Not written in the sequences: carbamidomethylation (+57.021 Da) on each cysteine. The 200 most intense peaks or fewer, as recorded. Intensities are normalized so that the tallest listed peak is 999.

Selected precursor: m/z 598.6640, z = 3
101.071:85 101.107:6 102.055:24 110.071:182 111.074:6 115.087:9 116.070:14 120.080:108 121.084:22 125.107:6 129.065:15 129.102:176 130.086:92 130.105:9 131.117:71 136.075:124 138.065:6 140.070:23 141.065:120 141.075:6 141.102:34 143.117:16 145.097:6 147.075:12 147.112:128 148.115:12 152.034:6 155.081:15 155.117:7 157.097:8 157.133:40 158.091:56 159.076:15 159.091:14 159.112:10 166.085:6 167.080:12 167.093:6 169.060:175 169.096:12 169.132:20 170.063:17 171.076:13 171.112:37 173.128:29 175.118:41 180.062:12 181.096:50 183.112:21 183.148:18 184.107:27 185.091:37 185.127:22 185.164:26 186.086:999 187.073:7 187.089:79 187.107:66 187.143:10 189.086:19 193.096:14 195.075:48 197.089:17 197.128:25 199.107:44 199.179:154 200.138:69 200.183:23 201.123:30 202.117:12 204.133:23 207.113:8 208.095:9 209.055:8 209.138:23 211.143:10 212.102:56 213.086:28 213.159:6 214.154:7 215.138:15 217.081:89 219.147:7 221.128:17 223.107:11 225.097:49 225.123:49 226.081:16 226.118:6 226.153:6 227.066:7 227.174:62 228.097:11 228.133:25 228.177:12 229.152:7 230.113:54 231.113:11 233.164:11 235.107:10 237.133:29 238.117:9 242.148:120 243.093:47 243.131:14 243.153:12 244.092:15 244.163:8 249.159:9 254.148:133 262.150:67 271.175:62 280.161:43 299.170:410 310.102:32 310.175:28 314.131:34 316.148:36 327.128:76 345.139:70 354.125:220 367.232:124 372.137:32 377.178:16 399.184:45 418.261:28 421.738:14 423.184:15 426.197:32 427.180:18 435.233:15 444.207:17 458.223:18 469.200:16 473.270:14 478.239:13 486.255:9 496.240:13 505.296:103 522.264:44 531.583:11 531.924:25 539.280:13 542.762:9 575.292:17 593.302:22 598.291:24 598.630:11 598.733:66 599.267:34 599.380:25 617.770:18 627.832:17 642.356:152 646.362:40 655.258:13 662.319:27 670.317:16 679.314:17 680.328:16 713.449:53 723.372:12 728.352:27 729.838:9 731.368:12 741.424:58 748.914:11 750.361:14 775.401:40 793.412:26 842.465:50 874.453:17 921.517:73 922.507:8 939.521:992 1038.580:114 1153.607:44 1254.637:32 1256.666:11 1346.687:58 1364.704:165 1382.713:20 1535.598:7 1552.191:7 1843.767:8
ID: ANLLQTDVPTVHSASLK, firm, 99%
Monoisotopic mass: 1792.9683 Da
Explained intensity: 66%
Bonds covered: 13 of 16
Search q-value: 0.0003
Measured neutral mass: 1792.970 Da
Residues whose order the peaks leave open: A1-N2, A14-L16
Marked peaks: 186.086 is b2, 939.521 is y9, 299.170 is b3, 110.071 is immonium H, 129.102 is y1-H2O, 169.060 is b2-NH3, 1364.704 is y13-H2O, 199.179 is internal LL-CO, 642.356 is y6, 147.112 is y1, 242.148 is internal LQ, 141.065 is internal SA-H2O, 1038.580 is y10, 505.296 is y5, 130.086 is y1-NH3, 217.081 is internal TD, 101.071 is immonium Q, 187.089 is b2 iso1, 327.128 is internal QTD-H2O, 921.517 is y9-H2O, 345.139 is internal QTD, 200.138 is internal NL-CO, 271.175 is a3, 227.174 is internal LL, 741.424 is y7, 212.102 is internal QT-H2O, 158.091 is a2, 230.113 is internal QT, 181.096 is internal PT-H2O, 842.465 is y8, 225.097 is internal HS, 1153.607 is y11, 522.264 is internal PTVHS, 199.107 is internal PT, 171.112 is internal PT-CO, 316.148 is internal TDV, 1254.637 is y12, 201.123 is y4-NH3 2+, 237.133 is internal VH, 418.261 is y4, 197.128 is internal VP, 228.133 is internal NL, 209.138 is internal VH-CO, 200.183 is internal LL-CO iso1, 593.302 is internal PTVHSA, 1382.713 is y13, 169.132 is internal VP-CO, 189.086 is internal TD-CO, 458.223 is internal LQTD, 170.063 is b2-NH3 iso1, 627.832 is y12 2+, 444.207 is internal QTDV, 435.233 is internal PTVH, 159.076 is internal SA, 421.738 is y8 2+, 148.115 is y1 iso1, 243.153 is internal LQ iso1, 228.177 is internal LL iso1, 202.117 is internal QT-CO, 130.105 is y1-H2O iso1, 922.507 is y9-NH3, 214.154 is internal LQ-CO, 101.107 is immonium K, 111.074 is immonium H iso1

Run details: Proteins were digested with trypsin. The data come from Q Exactive. These are deconvoluted peaks, so an ion of higher charge, the precursor included, can appear at its 1+ m/z.